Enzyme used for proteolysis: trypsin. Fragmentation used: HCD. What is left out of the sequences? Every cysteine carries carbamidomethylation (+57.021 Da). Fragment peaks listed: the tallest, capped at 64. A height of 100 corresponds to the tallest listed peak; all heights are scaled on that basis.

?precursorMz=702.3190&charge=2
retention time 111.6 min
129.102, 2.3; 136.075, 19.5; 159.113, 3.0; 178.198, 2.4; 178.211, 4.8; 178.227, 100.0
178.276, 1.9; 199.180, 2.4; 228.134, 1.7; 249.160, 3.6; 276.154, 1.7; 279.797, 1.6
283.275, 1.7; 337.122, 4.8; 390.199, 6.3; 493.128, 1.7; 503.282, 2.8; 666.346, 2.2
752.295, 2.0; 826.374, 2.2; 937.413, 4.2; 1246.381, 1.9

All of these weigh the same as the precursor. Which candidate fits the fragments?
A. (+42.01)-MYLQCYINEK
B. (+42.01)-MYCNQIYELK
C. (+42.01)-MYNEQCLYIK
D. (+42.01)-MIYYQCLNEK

A fits best. In terms of matched b and y ions, the counts are 6 for A, 1 for B, 1 for C and 3 for D.

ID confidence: 99%
Assignments: y2 at 276.154, y3 at 390.199, y4 at 503.282, y5 at 666.346, y6 at 826.374, b2 at 337.122, y1-18 at 129.102, y7-17 at 937.413, imm(Y) at 136.075